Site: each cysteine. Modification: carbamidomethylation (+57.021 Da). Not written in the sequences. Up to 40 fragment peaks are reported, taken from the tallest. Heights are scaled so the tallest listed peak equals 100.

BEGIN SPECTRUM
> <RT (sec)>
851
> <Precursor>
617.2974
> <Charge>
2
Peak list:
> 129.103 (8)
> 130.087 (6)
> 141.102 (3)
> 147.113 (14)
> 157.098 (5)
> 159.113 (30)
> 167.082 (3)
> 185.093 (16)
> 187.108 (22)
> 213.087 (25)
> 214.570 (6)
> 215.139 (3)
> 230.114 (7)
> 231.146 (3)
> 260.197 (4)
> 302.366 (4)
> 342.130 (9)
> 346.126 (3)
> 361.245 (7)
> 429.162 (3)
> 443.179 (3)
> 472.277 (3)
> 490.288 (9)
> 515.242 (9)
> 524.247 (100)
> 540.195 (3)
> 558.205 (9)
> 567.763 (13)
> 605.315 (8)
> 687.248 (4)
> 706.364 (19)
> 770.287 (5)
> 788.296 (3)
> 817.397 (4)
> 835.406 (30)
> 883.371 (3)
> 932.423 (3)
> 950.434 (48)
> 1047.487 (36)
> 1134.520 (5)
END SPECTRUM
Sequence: VSPDETDETLK
ID confidence: secure
Modifications: none
Chemical formula: C51H84N12O23
Matched intensity: 92%
Bonds covered: 10 of 10
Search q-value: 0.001
Neutral mass: 1232.580 Da
Ion assignments: 129.103 y1-H2O, 130.087 y1-NH3, 147.113 y1, 157.098 internal SP-CO, 159.113 a2, 167.082 internal SP-H2O, 185.093 internal SP, 187.108 b2, 213.087 internal PD, 215.139 internal TL, 260.197 y2, 342.130 internal PDE, 346.126 internal DET, 361.245 y3, 429.162 internal SPDE, 443.179 internal PDET, 472.277 y4-H2O, 490.288 y4, 515.242 y9-H2O 2+, 524.247 y9 2+, 558.205 internal PDETD, 567.763 y10 2+, 605.315 y5, 687.248 internal PDETDE, 706.364 y6, 817.397 y7-H2O, 835.406 y7, 932.423 y8-H2O, 950.434 y8, 1047.487 y9, 1134.520 y10

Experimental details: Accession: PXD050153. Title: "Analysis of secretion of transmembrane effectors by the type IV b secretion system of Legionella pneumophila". Sample from Legionella pneumophila. The proteins underwent trypsin digestion. Setup: Q Exactive, HCD.